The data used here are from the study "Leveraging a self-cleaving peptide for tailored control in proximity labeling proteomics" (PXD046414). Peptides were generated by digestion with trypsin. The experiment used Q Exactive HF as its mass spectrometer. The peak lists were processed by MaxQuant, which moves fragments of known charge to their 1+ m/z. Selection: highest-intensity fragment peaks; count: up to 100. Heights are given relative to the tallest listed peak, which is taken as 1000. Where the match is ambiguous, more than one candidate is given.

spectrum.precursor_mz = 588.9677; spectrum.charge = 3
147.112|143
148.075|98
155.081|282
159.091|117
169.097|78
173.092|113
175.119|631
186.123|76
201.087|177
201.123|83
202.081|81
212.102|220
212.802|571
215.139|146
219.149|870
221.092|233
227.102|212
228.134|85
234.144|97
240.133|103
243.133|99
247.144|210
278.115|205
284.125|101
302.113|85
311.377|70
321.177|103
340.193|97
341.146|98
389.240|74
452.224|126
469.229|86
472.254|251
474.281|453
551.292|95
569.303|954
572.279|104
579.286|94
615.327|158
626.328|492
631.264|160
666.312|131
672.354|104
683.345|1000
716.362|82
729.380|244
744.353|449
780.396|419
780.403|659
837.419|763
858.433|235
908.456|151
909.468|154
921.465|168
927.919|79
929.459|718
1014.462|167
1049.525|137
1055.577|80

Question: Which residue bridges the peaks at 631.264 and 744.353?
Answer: Subtraction gives 113.089, which matches the residue mass of leucine or isoleucine (L/I) (113.084).

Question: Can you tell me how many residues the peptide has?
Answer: Residue count: 19.

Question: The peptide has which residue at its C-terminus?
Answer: Arginine (R).

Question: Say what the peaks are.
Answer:
ion	m/z
y1	175.119
y4	472.254
y5	569.303
y6	626.328
y7	683.345
y8	780.403
y9	837.419
y10	908.456
b2	186.123
b7	631.264
b8	744.353
y5-H2O	551.292
y7-NH3	666.312
b2-NH3	169.097
b4-NH3	341.146
int. GP	155.081
int. AE-CO	173.092
int. AE	201.087
int. GPG	212.102
int. EL-CO	215.139
int. EL	243.133

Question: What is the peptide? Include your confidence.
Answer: GKGDGSELLAGPGGPPAER
P(correct): 99%
Other possibilities: nothing close

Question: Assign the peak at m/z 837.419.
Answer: m/z 837.419 is labelled y9, which refers to the last 9 residues (GPGGPPAER), charge 1+.

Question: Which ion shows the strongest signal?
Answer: The peak at m/z 683.345 is the ion y7, which here means the last 7 residues (GGPPAER), charge 1+.

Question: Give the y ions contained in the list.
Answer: y1, y4, y5, y6, y7, y8, y9 and y10.

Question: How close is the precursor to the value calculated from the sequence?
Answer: m/z (calc) = 588.9674; error = +0.6 ppm.